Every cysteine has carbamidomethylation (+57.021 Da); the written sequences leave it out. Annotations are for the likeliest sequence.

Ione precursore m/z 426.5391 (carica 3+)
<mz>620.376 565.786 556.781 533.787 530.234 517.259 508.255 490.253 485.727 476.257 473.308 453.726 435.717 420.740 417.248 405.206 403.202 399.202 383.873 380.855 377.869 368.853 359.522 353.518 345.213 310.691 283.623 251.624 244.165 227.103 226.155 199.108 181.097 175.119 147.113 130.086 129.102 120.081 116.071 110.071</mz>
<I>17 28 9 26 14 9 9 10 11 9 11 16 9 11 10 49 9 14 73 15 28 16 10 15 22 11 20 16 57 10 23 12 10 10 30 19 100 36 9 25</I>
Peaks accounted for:
110.071 Imm-H
120.081 Imm-F
129.102 y1-18
130.086 y1-17
147.113 y1
181.097 b2-64
226.155 y2-18
244.165 y2
310.691 y5^2+
345.213 y3
405.206 precursor-64^3+
473.308 y4
508.255 y8-18^2+
517.259 y8^2+
533.787 y9-64^2+
556.781 y9-18^2+
565.786 y9^2+
620.376 y5
Possible peptides: {"M(+15.99)PEM(+15.99)HFKTPK": "very high"}
Chemical formula: C56H88N14O16S2; Calculated monoisotopic mass: 1276.5944 Da; Matched intensity: 59%; Organism: Homo sapiens; Precursor neutral mass: 1276.595 Da; Stretches of unproven order: E3-H5

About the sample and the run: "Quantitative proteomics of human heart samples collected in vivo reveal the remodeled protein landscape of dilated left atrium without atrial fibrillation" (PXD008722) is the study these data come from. The sample was prepared from Homo sapiens. The sample: material: right atrium biopsy; clinical group: mitral valve regurgitation; fraction: 7. Cleavage enzyme: trypsin. Fragmentation was carried out by HCD, with Q Exactive as the instrument.